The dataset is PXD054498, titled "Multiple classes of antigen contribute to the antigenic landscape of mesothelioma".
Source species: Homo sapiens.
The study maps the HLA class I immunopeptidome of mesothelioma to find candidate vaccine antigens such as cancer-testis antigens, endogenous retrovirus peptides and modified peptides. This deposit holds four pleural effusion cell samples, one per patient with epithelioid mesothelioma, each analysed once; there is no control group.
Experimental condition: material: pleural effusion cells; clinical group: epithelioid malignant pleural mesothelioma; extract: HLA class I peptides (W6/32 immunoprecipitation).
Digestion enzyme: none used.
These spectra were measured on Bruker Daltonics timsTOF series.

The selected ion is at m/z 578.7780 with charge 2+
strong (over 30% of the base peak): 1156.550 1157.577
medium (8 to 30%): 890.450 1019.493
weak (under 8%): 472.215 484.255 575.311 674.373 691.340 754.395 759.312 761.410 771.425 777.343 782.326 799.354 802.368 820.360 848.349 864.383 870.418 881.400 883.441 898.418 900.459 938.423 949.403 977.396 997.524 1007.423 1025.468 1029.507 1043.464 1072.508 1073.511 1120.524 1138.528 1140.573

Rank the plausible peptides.
HEESVREASL, very high, 99%

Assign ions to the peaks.
575.311 y5, 674.373 y6, 761.410 y7, 890.450 y8, 938.423 b8, 1019.493 y9, 1156.550 prec

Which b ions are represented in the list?
b8.